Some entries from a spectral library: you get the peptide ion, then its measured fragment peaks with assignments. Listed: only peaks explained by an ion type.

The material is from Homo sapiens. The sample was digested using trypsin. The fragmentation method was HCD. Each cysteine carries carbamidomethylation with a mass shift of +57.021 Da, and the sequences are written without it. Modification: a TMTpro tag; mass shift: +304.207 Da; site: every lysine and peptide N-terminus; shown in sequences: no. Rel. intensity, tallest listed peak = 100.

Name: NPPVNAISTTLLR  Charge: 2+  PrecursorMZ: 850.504
175.1189 ... 56 y1, 288.2026 ... 68 y2, 305.2155 ... 31 intact tag, 391.2636 ... 23 a1, 419.2591 ... 91 b1, 479.2606 ... 10 internal PPVNA,
641.3798 ... 28 y12²⁺, 690.4146 ... 12 y6, 803.4979 ... 10 y7, 841.9910 ... 11 parent-NH3²⁺, 874.5378 ... 10 y8, 988.5753 ... 19 y9,
1184.6975 ... 28 y11, 1264.7236 ... 18 y12-NH3, 1281.7522 ... 100 y12
Confidence: 99%

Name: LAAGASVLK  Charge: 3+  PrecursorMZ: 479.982
305.2155 ... 21 intact tag, 418.2998 ... 33 b1, 451.3209 ... 100 y1, 489.3368 ... 33 b2, 560.3729 ... 24 b3, 564.4045 ... 71 y2,
617.3950 ... 45 b4, 660.4421 ... 13 a5, 688.4293 ... 20 b5, 757.4527 ... 32 b6-H2O, 775.4651 ... 19 b6
Confidence: 99%